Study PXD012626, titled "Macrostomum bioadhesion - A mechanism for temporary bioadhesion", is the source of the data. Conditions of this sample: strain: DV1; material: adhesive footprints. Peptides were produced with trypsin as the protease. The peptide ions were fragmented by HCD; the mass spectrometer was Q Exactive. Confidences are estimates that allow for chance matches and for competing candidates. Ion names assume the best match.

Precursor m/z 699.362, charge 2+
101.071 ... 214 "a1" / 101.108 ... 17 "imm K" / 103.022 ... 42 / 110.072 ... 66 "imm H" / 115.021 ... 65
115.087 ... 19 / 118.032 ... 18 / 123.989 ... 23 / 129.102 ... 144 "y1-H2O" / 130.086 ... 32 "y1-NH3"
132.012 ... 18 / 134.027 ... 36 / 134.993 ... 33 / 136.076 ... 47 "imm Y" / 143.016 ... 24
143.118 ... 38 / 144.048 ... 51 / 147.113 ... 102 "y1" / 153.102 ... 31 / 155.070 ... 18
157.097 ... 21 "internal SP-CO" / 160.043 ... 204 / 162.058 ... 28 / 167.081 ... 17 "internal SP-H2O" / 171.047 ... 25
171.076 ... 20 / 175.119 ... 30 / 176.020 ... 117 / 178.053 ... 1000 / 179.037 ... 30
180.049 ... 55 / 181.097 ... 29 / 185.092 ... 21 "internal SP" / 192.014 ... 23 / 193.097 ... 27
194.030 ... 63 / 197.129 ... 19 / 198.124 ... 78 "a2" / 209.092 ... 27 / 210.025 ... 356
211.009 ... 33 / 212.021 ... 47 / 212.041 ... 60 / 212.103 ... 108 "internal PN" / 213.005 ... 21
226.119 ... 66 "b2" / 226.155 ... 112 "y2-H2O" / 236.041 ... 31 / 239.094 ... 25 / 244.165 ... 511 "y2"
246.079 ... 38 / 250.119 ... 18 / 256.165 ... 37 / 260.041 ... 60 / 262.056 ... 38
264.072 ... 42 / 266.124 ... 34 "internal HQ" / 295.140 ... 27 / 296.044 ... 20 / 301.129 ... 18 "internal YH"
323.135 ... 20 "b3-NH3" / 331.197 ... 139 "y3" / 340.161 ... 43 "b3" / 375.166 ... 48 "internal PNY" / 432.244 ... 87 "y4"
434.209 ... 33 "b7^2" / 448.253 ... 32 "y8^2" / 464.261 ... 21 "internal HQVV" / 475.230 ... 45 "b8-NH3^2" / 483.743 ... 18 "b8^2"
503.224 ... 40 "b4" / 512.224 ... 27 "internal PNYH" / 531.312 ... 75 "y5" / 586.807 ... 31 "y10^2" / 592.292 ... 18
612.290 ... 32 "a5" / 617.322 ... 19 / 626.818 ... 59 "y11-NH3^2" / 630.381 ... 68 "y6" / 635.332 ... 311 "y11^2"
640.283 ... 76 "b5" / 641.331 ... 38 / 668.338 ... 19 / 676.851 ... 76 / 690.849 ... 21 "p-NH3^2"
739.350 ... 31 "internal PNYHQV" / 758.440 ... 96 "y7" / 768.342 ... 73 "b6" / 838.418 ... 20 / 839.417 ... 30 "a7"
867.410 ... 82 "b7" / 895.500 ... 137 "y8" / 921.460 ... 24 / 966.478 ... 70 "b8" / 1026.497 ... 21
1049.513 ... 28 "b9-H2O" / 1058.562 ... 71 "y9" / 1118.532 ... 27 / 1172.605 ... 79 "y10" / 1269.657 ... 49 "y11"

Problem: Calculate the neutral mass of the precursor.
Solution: 1396.709 Da, from (m/z − 1.00728) × 2.

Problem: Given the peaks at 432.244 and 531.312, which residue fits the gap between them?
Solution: The difference is 99.068, which corresponds to valine (V), residue mass 99.068.

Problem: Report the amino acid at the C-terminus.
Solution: Lysine (K)

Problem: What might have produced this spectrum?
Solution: (+57.02)-APNYHQVVTSPK
Certainty: 85%

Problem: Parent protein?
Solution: VWFD domain-containing protein (A0A1I8H5S9), residues 1975 to 1986 (shared; other genes: 3).

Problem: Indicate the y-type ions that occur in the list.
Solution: y1, y2, y3, y4, y5, y6, y7, y8, y9, y10 and y11.